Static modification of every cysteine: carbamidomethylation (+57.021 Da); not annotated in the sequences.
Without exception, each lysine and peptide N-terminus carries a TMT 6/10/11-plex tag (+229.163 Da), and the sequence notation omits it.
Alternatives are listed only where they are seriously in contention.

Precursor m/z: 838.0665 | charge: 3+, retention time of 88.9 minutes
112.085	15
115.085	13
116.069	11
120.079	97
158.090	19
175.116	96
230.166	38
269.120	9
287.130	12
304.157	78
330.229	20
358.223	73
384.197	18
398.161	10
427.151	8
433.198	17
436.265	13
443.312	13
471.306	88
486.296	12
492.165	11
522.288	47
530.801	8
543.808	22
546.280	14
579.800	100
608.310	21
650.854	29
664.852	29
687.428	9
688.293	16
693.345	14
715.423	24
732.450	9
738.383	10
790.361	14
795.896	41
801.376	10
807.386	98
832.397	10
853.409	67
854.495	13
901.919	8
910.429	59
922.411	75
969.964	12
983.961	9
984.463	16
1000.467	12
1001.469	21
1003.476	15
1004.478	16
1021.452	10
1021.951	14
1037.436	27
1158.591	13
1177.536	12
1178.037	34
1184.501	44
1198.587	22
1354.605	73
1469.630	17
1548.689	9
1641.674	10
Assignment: QLPFRGDDGIFDDNFIEER
ID confidence: 99%
Modifications: only the fixed ones
Elemental formula: C109[13C]4H167N28[15N]O36
Error: -18.2 ppm
Share of listed intensity explained: 84%
Order not shown by the fragments: P3-F4, G6-D7
Fragment ions: 112.085 immonium R-NH3; 120.079 immonium F; 158.090 y1-NH3; 175.116 y1; 230.166 cleaved tag; 287.130 y2-NH3; 304.157 y2; 330.229 a1; 358.223 b1; 433.198 y3; 436.265 b5++; 443.312 a2; 471.306 b2; 492.165 int FDDN; 522.288 b7++; 546.280 y4; 579.800 b8++; 608.310 b9++; 664.852 b10++; 687.428 a4; 688.293 int PFRGDD; 693.345 y5; 715.423 b4; 738.383 b11++; 790.361 y6-NH3; 795.896 b12++; 807.386 y6; 832.397 p-NH3+++; 853.409 b13++; 854.495 b5-NH3; 901.919 b14-NH3++; 910.429 b14++; 922.411 y7; 983.961 b15++; 984.463 b15++ isotope; 1021.452 y17++; 1021.951 y17++ isotope; 1037.436 y8; 1158.591 b8; 1184.501 y9; 1198.587 b9-NH3; 1354.605 y11; 1469.630 y12; 1641.674 y14

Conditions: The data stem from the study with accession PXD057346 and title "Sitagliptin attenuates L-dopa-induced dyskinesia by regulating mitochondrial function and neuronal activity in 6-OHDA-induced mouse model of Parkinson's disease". The sample is from Mus musculus. Sample conditions: run type: fraction series; material: striatum; mixed conditions: vehicle + L-dopa and sitagliptin + L-dopa; fraction: fraction 11. The enzyme used for digestion was trypsin. The instrument was Orbitrap Exploris 240, and the fragmentation method was HCD.